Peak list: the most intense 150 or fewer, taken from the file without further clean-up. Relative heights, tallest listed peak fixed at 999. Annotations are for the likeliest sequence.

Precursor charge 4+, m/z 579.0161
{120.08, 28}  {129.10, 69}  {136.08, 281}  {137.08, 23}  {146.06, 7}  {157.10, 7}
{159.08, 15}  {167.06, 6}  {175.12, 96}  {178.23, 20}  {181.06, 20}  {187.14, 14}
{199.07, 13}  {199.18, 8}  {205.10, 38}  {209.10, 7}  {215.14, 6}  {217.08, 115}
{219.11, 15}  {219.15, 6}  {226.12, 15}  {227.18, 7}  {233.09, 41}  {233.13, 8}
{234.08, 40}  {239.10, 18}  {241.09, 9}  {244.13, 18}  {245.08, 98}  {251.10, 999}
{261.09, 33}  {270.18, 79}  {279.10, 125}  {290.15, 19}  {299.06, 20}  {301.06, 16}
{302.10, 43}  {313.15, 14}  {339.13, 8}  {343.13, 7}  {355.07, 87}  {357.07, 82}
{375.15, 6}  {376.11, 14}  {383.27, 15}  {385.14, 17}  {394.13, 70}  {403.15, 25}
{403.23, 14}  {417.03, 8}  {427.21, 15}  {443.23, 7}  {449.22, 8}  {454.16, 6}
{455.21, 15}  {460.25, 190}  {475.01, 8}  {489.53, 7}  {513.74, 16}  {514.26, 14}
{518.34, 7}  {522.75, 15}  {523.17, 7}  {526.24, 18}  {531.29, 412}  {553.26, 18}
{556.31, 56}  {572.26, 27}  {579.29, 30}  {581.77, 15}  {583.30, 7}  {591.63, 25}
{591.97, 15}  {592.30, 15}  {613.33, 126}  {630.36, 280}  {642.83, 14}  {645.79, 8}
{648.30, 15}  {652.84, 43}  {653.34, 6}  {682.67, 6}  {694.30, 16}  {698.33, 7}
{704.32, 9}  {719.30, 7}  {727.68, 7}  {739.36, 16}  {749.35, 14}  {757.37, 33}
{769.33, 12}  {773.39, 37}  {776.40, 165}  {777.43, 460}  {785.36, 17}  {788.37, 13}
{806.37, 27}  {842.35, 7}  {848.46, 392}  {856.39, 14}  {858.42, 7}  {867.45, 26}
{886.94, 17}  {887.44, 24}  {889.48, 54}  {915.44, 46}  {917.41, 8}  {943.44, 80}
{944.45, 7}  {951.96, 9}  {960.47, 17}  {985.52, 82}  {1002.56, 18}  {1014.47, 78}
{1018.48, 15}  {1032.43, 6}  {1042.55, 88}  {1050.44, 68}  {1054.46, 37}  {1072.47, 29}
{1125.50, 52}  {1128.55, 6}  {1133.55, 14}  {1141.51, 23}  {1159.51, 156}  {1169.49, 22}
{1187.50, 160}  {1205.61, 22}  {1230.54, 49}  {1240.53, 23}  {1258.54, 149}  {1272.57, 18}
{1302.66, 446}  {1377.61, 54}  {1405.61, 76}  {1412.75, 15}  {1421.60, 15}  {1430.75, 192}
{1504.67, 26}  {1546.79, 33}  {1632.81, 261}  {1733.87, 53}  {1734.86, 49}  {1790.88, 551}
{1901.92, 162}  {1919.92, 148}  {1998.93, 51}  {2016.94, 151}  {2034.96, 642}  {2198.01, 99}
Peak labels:
- y1 +R, 175.12
- y2 +D, 290.15
- y3 +I, 403.23
- y4 +G, 460.25
- y5 +A, 531.29
- y6 +V, 630.36
- y7 +F, 777.43
- y8 +A, 848.46
- y9 +H, 985.52
- y10 +G, 1042.55
- y11 +Y, 1205.61
- y12 +P, 1302.66
- y13 +K, 1430.75
- y14++ +D, 773.39
- y15 +S, 1632.81
- y16 +T, 1733.87
- y17 +G, 1790.88
- y18 +E, 1919.92
- y18++, 960.47
- y19 +D, 2034.96
- y20 +Y, 2198.01
- b2 +N[Deamidated]Y, 279.10
- b3 +D, 394.13
- b4 +E, 523.17
- b15++, 842.35
- y4-NH3, 443.23
- y5-NH3, 514.26
- y6-NH3, 613.33
- y12-H2O++, 642.83
- y13-H2O, 1412.75
- y16-H2O++, 858.42
- y17-H2O++, 886.94
- y17-NH3++, 887.44
- y18-H2O, 1901.92
- y19-H2O, 2016.94
- b2-H2O, 261.09
- b3-H2O, 376.11
- a2, 251.10
- internal-GT, 159.08
- internal-HA, 209.10
- internal-DE-CO, 217.08
- internal-AF, 219.11
- internal-DK, 244.13
- internal-DE, 245.08
- internal-DEG, 302.10
- internal-EGTS, 375.15
- internal-DEGT, 403.15
- internal-PYGH, 455.21
- internal-PYGHA, 526.24
- F immonium, 120.08
- Y immonium, 136.08
- Y immonium 13C, 137.08
Match: N[Deamidated]YDEGTSDKPYGHAFVAGIDR (95%)
Mods: deamidation on N1
Formula: C101H145N27O36
Theoretical neutral mass: 2312.0346 Da
Mass error: +0.3 ppm
Bond coverage: 20 of 20
Observed mass: 2312.035 Da

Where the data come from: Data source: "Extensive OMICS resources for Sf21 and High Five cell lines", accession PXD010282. Organisms in this study: Spodoptera frugiperda and Trichoplusia ni. The sample: strain: High Five; material: cells; extract: tryptic peptides, high pH reversed-phase prefractionated; method: MaxQuant Andromeda peak list, HCD FTMS. Protein cleavage by trypsin. Fragment peaks have been charge-reduced to 1+ wherever their charge could be determined.